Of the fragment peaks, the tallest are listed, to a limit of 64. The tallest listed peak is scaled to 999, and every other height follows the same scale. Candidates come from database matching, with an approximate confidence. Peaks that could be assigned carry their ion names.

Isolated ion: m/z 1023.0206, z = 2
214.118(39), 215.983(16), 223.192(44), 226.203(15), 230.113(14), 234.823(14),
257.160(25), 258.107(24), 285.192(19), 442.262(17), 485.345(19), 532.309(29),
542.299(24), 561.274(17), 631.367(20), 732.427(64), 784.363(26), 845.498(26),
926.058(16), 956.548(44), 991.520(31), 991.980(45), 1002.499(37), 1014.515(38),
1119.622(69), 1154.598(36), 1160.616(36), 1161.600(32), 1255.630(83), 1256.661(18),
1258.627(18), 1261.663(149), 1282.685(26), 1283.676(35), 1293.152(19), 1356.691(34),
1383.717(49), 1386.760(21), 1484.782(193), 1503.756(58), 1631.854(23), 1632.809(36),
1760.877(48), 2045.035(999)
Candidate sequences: unidentified
Neutral mass: 2044.027 Da

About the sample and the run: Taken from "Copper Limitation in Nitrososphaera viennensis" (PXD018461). Taxon: Nitrososphaera viennensis EN76. Sample conditions: strain: EN76; material: cells; treatment: copper limitation (TETA chelator); time: 13 days; extract: TRIzol protein extract. Proteins were subjected to digestion with trypsin. The mass spectrometer used for acquisition was Q Exactive Plus. Fragment m/z values are singly charged equivalents where a charge could be assigned, and as recorded otherwise.